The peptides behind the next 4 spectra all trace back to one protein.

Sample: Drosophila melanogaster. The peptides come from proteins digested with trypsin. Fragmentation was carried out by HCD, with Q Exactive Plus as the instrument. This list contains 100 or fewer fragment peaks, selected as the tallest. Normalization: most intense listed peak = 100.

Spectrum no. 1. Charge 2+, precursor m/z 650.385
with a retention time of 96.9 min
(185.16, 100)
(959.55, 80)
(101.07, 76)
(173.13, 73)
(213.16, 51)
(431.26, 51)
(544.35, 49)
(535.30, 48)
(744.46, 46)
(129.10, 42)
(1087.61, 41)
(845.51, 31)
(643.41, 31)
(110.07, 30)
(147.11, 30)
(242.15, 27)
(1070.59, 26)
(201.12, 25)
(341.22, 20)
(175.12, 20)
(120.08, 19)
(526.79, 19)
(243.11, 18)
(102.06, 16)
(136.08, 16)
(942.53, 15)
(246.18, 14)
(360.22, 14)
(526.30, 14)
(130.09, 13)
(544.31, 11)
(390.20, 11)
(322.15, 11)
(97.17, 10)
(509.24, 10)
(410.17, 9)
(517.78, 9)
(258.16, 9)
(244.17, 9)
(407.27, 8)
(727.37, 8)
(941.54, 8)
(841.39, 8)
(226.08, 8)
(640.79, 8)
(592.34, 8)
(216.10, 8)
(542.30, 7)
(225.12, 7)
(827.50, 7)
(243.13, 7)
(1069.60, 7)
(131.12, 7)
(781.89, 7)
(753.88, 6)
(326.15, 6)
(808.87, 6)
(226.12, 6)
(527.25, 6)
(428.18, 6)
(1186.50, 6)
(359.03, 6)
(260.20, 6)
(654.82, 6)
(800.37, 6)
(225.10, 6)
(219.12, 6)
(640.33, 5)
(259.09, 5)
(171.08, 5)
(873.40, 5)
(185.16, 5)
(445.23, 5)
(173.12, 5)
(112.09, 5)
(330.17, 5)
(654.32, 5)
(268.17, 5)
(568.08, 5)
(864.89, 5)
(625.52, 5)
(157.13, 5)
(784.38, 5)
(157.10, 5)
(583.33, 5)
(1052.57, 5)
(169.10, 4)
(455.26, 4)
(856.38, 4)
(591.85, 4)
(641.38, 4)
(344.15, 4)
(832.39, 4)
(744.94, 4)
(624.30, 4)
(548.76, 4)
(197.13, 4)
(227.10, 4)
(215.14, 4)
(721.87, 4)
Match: VLQNTTVIANVK
Conf.: 99%
Peak assignments: 101.07 immonium Q; 129.10 y1-18; 130.09 y1-17; 147.11 y1; 173.13 int TV-28; 185.16 a2; 201.12 int TV; 213.16 b2; 216.10 int NT; 242.15 int LQ; 243.11 int QN; 246.18 y2; 326.15 int QNT-18; 341.22 b3; 344.15 int QNT; 360.22 y3; 431.26 y4; 455.26 b4; 535.30 y10-18^2; 544.31 y10^2; 544.35 y5; 591.85 y11-18^2; 592.34 y11-17^2; 640.33 b6-17; 641.38 parent-18^2; 643.41 y6; 744.46 y7; 827.50 y8-18; 845.51 y8; 941.54 y9-18; 942.53 y9-17; 959.55 y9; 1069.60 y10-18; 1070.59 y10-17; 1087.61 y10

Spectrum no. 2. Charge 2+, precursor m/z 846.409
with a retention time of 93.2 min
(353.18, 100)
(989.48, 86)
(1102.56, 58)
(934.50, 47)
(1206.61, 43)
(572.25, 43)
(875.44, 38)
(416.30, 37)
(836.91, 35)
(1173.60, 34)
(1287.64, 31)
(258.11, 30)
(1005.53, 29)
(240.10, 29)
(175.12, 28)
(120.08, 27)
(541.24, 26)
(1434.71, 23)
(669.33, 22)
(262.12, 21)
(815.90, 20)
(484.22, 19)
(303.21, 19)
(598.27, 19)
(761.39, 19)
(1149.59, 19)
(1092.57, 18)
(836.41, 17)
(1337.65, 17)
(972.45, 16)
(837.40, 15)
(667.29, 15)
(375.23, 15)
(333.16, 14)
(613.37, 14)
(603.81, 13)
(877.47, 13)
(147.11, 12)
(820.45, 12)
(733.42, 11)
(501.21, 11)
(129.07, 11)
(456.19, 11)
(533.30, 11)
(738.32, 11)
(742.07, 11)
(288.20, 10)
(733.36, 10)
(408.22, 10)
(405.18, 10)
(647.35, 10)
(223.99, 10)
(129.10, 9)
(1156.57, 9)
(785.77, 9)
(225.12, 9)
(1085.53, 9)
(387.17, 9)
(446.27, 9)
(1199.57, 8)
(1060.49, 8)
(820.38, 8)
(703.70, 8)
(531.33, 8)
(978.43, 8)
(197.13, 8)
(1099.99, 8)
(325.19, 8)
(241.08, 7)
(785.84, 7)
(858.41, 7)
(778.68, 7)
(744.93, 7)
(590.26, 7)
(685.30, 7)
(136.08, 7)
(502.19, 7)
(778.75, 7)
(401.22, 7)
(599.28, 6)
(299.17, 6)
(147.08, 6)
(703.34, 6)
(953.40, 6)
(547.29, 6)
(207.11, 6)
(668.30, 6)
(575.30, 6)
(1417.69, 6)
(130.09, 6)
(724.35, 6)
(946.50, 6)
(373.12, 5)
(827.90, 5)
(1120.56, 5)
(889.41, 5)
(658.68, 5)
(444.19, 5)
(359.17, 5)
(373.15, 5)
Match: EQFNALNNNNSASIR
Conf.: 99%
Peak assignments: 120.08 immonium F; 175.12 y1; 240.10 b2-18; 241.08 b2-17; 258.11 b2; 288.20 y2; 299.17 int NAL; 333.16 int FNA; 375.23 y3; 387.17 b3-18; 405.18 b3; 446.27 y4; 501.21 b4-18; 502.19 b4-17; 533.30 y5; 572.25 b5-18; 590.26 b5; 647.35 y6; 703.34 b6; 761.39 y7; 837.40 parent-18^2; 858.41 y8-17; 875.44 y8; 972.45 y9-17; 989.48 y9; 1085.53 y10-17; 1102.56 y10; 1156.57 y11-17; 1173.60 y11; 1287.64 y12; 1417.69 y13-17; 1434.71 y13

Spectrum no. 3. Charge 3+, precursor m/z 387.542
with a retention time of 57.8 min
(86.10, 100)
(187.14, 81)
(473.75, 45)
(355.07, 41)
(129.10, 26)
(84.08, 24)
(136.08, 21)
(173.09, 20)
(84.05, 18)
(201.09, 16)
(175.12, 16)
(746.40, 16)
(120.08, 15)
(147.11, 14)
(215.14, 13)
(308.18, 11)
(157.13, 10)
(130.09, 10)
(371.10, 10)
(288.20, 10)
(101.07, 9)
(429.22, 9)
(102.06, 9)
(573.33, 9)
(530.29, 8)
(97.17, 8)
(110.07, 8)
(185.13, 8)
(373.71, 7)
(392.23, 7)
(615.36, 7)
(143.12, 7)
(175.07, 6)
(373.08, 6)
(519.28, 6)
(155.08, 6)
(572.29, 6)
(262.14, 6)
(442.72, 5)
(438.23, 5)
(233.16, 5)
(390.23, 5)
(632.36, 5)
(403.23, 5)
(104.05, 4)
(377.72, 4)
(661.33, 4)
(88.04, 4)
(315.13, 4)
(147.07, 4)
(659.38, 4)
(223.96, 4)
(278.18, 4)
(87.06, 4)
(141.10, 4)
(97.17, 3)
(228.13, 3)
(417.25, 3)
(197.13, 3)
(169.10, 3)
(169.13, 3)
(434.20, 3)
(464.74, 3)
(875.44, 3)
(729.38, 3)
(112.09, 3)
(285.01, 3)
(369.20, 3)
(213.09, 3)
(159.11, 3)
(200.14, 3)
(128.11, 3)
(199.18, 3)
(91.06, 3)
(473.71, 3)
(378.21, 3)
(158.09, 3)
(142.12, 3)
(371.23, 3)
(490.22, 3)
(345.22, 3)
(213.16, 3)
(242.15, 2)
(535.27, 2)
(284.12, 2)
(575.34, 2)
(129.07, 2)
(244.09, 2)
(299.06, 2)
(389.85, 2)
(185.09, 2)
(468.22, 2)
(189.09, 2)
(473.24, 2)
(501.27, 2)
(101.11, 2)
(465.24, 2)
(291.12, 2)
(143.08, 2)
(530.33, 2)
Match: TLAENLEKDK
Conf.: 99%
Peak assignments: 84.05 immonium E-18; 84.08 immonium K-17; 86.10 immonium L/I; 87.06 immonium N; 88.04 immonium D; 101.11 immonium K; 102.06 immonium E; 129.10 y1-18; 130.09 y1-17; 147.11 y1; 157.13 int LA-28; 173.09 int AE-28; 185.13 int LA; 187.14 a2; 197.13 b2-18; 200.14 int NL-28; 201.09 int AE; 215.14 b2; 228.13 int NL; 244.09 int EN; 262.14 y2; 315.13 int AEN; 371.23 int LEK; 373.71 y6^2; 390.23 y3; 429.22 y7-18^2; 438.23 y7^2; 464.74 y8-18^2; 465.24 y8-17^2; 473.75 y8^2; 501.27 y4-18; 519.28 y4; 530.29 y9^2; 632.36 y5; 729.38 y6-17; 746.40 y6; 875.44 y7

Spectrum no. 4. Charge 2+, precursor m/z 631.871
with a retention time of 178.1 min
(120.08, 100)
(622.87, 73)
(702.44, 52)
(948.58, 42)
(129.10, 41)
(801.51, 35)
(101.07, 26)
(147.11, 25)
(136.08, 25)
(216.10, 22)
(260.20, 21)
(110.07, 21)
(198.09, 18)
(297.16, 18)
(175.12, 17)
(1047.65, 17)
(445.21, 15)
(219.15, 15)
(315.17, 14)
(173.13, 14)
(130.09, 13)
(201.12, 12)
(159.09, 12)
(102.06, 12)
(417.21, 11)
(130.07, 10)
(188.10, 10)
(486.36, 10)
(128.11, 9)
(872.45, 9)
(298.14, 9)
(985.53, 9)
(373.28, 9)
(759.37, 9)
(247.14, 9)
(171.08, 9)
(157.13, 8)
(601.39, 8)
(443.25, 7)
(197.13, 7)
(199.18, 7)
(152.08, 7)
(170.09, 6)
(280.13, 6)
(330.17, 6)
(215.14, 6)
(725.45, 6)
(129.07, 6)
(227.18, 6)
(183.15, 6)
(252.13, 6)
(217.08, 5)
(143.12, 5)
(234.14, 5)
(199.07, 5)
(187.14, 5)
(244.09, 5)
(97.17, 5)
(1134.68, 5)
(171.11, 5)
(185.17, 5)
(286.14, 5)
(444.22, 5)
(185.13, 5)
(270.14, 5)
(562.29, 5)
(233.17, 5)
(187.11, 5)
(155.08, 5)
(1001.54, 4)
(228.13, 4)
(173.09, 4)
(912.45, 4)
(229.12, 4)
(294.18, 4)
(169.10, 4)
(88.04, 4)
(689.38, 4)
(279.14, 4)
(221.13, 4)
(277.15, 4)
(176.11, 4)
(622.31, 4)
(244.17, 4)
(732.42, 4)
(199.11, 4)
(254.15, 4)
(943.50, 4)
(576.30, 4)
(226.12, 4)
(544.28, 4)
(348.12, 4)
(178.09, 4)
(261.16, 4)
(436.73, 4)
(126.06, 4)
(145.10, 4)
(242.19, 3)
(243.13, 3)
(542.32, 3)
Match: QSVFVTDIILK
Conf.: 99%
Peak assignments: 88.04 immonium D; 101.07 a1; 120.08 immonium F; 129.10 y1-18; 130.09 y1-17; 147.11 y1; 169.10 int SV-18; 173.13 int VT-28; 187.11 int SV; 188.10 a2; 198.09 b2-18; 199.07 b2-17; 199.18 int II-28; 201.12 int VT; 216.10 b2; 217.08 int TD; 219.15 int VF-28; 227.18 int II; 229.12 int DI; 242.19 y2-18; 247.14 int VF; 260.20 y2; 297.16 b3-18; 298.14 b3-17; 315.17 b3; 330.17 int TDI; 373.28 y3; 443.25 int TDII; 444.22 b4-18; 445.21 b4-17; 486.36 y4; 544.28 b5-17; 601.39 y5; 622.87 parent-18^2; 702.44 y6; 759.37 b7-18; 801.51 y7; 872.45 b8-18; 948.58 y8; 985.53 b9-18; 1047.65 y9; 1134.68 y10

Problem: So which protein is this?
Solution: RE33408p (egl, Q7YU43).

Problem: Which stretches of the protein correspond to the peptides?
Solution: EQFNALNNNNSASIR (276-290), TLAENLEKDK (451-460), VLQNTTVIANVK (526-537), QSVFVTDIILK (538-548).

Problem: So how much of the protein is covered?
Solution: 48 of the 1004 residues, or 5%.